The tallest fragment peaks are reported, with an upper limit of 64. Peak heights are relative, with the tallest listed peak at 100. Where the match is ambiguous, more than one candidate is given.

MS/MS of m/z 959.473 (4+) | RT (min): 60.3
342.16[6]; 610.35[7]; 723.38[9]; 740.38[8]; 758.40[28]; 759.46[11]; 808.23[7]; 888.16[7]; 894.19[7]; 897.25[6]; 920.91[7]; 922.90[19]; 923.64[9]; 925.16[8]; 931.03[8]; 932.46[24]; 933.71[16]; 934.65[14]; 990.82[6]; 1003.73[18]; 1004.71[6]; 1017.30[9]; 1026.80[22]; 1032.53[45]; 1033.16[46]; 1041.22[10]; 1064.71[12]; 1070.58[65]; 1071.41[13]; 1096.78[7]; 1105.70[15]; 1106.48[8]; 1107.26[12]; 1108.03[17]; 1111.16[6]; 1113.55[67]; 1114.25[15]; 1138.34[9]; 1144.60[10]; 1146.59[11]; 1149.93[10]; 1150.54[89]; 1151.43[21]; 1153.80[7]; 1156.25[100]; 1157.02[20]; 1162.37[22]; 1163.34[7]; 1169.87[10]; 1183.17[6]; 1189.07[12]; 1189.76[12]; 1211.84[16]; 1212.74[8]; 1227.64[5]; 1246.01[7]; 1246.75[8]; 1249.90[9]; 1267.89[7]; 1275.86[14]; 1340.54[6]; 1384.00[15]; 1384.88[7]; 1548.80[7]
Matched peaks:
- y8, 758.40
- y9 +C[Propionamide], 932.46
- y11 +TL, 1146.59
- y18++, 990.82
- y19++ +T, 1041.22
- y20++ +E, 1105.70
- y21++ +L, 1162.37
- y22++ +V, 1211.84
- y24++ +EQ, 1340.54
- y25++ +S, 1384.00
- y25+++, 922.90
- y27+++ +EL, 1003.73
- y29+++ +LS, 1070.58
- y30+++ +E, 1113.55
- y31+++ +Q, 1156.25
- y32+++ +V, 1189.07
- y34+++ +GN, 1246.01
- b24+++, 897.25
- b25+++ +T, 931.03
- b31+++, 1144.60
- b6-NH3, 610.35
- b7-NH3, 723.38
- a4, 342.16
- b27+++ or y28-H2O+++, 1026.80
- y23++ or y12, 1275.86
- y8 isotope, 759.46
Leading candidate: VGNVQELSELSEQVLETLHDAMHETLC[Propionamide]PGVTDAAK
Estimated probability: 90%
Formula: C162H264N44O59S2
Matched intensity: 51%
Cleavages seen: 18 of 34
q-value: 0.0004
Species: Homo sapiens
Neutral mass: 3833.863 Da
Order not fixed by the main ion series: G2-N3, L7-S8, E9-L10, E12-Q13, L18-E24, P28-T31, D32-K35

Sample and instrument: Origin (species): Homo sapiens. Experimental condition: clinical group: herniated disc. Digest: trypsin. Fragmentation was carried out by CID, with LTQ Orbitrap Velos as the instrument. Low-resolution MS/MS; allow 0.5 m/z on fragment masses.